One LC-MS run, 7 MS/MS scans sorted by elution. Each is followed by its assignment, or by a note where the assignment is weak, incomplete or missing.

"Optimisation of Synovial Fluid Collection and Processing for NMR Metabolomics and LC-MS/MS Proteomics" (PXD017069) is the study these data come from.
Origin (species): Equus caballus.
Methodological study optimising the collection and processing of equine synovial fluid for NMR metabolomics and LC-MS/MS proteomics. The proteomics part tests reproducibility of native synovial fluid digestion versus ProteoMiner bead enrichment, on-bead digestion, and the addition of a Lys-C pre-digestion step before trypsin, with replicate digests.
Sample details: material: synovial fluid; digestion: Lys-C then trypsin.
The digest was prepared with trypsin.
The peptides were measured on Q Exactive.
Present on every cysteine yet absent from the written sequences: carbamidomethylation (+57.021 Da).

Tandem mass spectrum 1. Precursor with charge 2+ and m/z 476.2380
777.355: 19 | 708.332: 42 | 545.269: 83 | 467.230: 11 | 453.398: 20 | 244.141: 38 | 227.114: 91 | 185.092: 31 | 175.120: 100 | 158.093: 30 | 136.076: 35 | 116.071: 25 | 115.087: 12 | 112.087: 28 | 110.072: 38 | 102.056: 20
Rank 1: SRYPSGER
Certainty: favoured
Assignments:
y1	175.12
y5	545.27
y6	708.33
b2	244.14
b7	777.36
y1-17	158.09
b2-17	227.11
precursor-18^2+	467.23
int PS	185.09
E immonium	102.06
R-17 immonium	112.09
Y immonium	136.08

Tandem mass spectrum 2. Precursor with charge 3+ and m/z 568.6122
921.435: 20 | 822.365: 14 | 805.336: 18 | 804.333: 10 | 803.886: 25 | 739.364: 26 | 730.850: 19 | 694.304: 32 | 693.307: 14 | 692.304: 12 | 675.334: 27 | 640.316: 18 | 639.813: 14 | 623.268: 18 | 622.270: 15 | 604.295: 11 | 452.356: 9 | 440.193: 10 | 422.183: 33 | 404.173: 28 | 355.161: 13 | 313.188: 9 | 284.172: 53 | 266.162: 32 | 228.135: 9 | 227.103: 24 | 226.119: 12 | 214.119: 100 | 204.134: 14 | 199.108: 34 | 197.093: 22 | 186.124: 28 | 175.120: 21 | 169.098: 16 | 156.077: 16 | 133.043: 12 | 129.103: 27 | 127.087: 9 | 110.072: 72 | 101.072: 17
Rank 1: PEQAATGECTATVGRR
Certainty: probable
Mass error: +5.3 ppm; Bonds covered: 6 of 15; Species: Equus caballus
Assignments:
y1	175.12
y11^2+	604.30
y12^2+	639.81
y13^2+	675.33
y14^2+	739.36
y15^2+	803.89
b2	227.10
b3	355.16
y14-17^2+	730.85
a2	199.11
Q immonium	101.07
C(cam) immonium	133.04
y12^2+ iso1	640.32

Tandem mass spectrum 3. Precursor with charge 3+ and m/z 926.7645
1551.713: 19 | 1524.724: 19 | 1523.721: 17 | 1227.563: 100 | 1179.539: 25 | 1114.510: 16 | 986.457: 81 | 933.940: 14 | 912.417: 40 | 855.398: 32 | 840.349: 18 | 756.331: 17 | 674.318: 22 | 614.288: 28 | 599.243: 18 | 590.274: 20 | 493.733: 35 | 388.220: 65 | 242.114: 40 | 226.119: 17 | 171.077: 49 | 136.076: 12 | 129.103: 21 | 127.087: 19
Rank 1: GGP(+15.99)GERGEVGPP(+15.99)GPAGFP(+15.99)GAP(+15.99)GQNGEP(+15.99)GAK
Certainty: outside chance
Assignments:
y4	388.22
y10	986.46
y10^2+	493.73
y12	1114.51
y13	1227.56
y13^2+	614.29
y20^2+	933.94
b8	756.33
b9	855.40
b10	912.42
b13	1179.54
b13^2+	590.27
b15^2+	674.32
b17	1551.71
y1-18	129.10
a17	1523.72
int GP(+15.99)	171.08
int GPA	226.12
int P(+15.99)GA	242.11
int P(+15.99)GQNGE	599.24
a17 iso1	1524.72

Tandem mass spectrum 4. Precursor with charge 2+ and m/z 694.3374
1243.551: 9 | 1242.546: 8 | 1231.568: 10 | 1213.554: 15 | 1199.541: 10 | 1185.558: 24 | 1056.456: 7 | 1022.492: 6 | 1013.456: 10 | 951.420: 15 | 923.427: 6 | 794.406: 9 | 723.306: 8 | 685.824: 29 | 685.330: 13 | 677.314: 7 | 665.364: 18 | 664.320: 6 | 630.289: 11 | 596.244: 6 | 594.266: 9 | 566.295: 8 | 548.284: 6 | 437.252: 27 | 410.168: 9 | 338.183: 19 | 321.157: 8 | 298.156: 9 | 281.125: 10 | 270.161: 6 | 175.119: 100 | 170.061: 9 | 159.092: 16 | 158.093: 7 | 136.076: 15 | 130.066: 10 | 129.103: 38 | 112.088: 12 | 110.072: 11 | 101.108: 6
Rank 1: KWQEEVEVYR plus a sodium ion in place of a proton (+21.982 Da), site not determined
Certainty: probable
Species: Equus caballus
Assignments:
y1	175.12
y2	338.18
y3	437.25
y4	566.30
y5	665.36
y6	794.41
y9^2+	630.29
b4	594.27
b5	723.31
b7	951.42
b9	1213.55
y1-17	158.09
y2-17	321.16
y4-18	548.28
y8-17	1056.46
y9-17	1242.55
b2-17	298.16
a1	101.11
a7	923.43
a9	1185.56
precursor-18^2+	685.33
precursor-17^2+	685.82
R-17 immonium	112.09
Y immonium	136.08
W immonium	159.09
y9-17 iso1	1243.55

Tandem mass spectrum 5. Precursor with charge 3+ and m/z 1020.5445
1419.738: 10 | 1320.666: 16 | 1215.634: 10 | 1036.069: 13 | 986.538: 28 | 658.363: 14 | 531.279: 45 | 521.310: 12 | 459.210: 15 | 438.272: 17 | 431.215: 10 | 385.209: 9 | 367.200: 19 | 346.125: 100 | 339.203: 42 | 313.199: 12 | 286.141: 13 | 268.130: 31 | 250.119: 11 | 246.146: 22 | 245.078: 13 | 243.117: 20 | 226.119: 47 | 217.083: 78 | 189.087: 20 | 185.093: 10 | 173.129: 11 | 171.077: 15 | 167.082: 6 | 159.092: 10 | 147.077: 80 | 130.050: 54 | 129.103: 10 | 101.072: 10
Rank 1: TDELPQLVTLPHPNLHGPEILDVPSTVQ
Certainty: probable
Mass error: +4.6 ppm; Bonds covered: 7 of 27; Species: Equus caballus
Assignments:
y1	147.08
y2	246.15
y5	531.28
b2	217.08
b3	346.13
b4	459.21
b22^2+	1215.63
y1-17	130.05
a2	189.09
a4	431.22
int PS-18	167.08
int PS	185.09
int PQ	226.12
int DE	245.08
int PST-18	268.13
int PST	286.14
int LPQ	339.20
int VPST	385.21
int PQLV	438.27
Q immonium	101.07

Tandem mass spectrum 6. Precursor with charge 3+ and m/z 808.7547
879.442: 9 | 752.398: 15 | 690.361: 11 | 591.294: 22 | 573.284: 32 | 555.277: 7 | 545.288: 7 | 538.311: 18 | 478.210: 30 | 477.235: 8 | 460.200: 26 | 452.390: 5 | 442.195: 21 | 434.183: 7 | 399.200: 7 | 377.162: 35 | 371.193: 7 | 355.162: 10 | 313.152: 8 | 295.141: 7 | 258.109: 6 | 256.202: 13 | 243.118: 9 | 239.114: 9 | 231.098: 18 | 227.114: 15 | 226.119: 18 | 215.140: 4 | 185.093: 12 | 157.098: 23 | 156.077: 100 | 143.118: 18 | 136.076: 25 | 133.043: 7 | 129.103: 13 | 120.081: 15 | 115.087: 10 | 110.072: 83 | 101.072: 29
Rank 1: SPQELLCGASLISDRWVLTAAH
Certainty: probable
Mass error: +6.4 ppm; Bonds covered: 7 of 21
Assignments:
y1	156.08
y2	227.11
y4	399.20
b2	185.09
b3	313.15
b4	442.20
b5	555.28
b3-18	295.14
a2	157.10
int PQE	355.16
int QEL	371.19
Q immonium	101.07
H immonium	110.07
C(cam) immonium	133.04

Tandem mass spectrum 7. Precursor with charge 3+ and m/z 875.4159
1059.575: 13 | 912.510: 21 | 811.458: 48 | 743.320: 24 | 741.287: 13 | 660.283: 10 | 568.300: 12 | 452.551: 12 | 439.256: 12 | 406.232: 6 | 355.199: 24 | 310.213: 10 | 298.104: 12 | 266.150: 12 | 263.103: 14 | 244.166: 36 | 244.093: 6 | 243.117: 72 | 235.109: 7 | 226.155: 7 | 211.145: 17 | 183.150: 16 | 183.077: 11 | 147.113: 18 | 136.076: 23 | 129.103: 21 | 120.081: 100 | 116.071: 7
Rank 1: EADPPACYATVFDQFTPLVEEPK
Certainty: probable
Mass error: +4.1 ppm; Bonds covered: 6 of 22; Species: Equus caballus
Assignments:
y1	147.11
y2	244.17
y7	811.46
y7^2+	406.23
y8	912.51
y9	1059.58
b7	741.29
y1-18	129.10
y2-18	226.16
y3-18	355.20
y4-17^2+	243.12
b2-18	183.08
b3-18	298.10
int PL-28	183.15
int PL	211.15
int YA	235.11
int DQ	244.09
int FD	263.10
int PPA	266.15
int PLV	310.21
int PLVE	439.26
int PLVEE	568.30
int PPACYA	660.28
F immonium	120.08
Y immonium	136.08